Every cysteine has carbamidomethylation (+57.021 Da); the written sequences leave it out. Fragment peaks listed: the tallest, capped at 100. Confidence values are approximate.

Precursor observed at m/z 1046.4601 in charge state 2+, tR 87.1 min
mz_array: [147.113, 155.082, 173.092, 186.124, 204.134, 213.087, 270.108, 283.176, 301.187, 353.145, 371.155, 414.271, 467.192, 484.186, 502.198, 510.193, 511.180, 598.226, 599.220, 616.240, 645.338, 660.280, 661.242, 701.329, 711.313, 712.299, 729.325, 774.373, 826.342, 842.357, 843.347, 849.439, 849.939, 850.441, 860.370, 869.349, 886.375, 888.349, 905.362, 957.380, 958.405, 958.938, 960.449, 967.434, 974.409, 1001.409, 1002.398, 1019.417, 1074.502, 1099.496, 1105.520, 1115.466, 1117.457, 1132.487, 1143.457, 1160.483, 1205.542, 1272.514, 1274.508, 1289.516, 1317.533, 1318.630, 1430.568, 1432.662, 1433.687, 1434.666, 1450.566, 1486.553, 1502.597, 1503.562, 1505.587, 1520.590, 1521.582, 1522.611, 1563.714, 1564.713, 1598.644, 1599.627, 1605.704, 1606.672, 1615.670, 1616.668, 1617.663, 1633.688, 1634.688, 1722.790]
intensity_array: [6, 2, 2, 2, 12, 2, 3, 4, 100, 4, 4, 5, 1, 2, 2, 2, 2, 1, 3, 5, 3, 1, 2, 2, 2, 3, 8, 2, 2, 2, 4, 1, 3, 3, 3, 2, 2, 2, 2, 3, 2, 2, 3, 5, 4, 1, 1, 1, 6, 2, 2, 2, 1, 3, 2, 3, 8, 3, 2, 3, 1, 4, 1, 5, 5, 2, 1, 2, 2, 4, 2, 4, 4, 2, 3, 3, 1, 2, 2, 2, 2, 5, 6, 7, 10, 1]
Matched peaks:
301.19 → y3
204.13 → y2
1205.54 → y10
147.11 → y1
1074.50 → y9
414.27 → y4
616.24 → int(PDGTMN)
967.43 → y17^2
1432.66 → y12
283.18 → y3-H2O
1318.63 → y11
371.16 → int(PDGT)
645.34 → y6
1564.71 → y13 M+1
1563.71 → y13
270.11 → int(PDG)
886.38 → b8
186.12 → y2-H2O
774.37 → y7
213.09 → int(PD)
869.35 → b8-NH3
510.19 → b5-H2O
502.20 → int(PDGTM)
155.08 → int(PG)
511.18 → b5-NH3
1317.53 → b11
Top hit: (carb)-NPDGTMNLMNWECAIPGK at M+1
Confidence: 90%
Mods: carbamylation on the N-terminus | Formula: C87H135N25O29S3 | Protein: SUMO-conjugating enzyme UBC9 (UBE2I, P63279) | Organism: Homo sapiens

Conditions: organism=Homo sapiens. Sample details: strain: U2OS; treatment: hydroxyurea; time: 24 h; extract: His10-SUMO-2 conjugate purification (denaturing). Proteolysis: trypsin. The fragmentation method was HCD.